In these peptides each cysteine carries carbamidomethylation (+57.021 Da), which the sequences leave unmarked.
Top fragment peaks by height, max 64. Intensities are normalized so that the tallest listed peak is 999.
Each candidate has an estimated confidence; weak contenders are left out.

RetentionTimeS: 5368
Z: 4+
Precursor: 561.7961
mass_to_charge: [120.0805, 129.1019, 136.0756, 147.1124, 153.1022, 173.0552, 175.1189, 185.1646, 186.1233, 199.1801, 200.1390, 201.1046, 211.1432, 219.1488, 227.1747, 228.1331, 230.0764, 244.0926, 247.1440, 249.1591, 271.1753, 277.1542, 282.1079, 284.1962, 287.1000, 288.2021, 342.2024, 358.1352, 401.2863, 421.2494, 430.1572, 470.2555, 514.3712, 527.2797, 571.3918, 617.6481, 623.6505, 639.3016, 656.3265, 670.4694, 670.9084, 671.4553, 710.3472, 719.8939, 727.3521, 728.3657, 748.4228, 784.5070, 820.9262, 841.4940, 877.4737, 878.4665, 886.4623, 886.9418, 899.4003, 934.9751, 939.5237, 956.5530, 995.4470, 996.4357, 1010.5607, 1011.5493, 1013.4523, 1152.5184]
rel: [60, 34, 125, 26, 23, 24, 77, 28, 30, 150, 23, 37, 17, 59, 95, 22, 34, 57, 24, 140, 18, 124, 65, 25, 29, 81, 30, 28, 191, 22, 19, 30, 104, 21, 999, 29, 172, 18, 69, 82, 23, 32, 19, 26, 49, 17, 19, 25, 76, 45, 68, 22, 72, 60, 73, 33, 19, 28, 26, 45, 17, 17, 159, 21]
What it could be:
  YLVPMSDVHTDEIKNLLEK (probable, 90%)
PTMs: none
Calculated monoisotopic mass: 2243.1508 Da
Precursor mass error: +2.0 ppm
Bonds covered: 5 of 18
Source protein: Uroporphyrinogen-III synthase (DW712_23340, A0A3E4IJI4)
Species: Bacteroides intestinalis
Precursor neutral mass: 2243.155 Da
What each peak is:
623.6505 y16+++
249.1591 a2
136.0756 Y immonium
277.1542 b2
820.9262 y14++
129.1019 y1-H2O
934.9751 y16++
147.1124 y1
719.8939 y12++
Likely co-fragmented peptide: LLDQGEAGDNVGLLLR (3+, m/z 561.64): y1 175.1189, b2 227.1747, y2 288.2021, b3 342.2024, y3 401.2863, y4 514.3712, b5 527.2797, y5 571.3918, b6 656.3265, y7 784.5070, y9 956.5530, b10 1013.4523

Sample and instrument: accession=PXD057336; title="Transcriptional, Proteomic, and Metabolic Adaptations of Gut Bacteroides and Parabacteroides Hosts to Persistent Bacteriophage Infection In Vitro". The digesting enzyme was trypsin. Spectra from Orbitrap Exploris 480, fragmentation method HCD.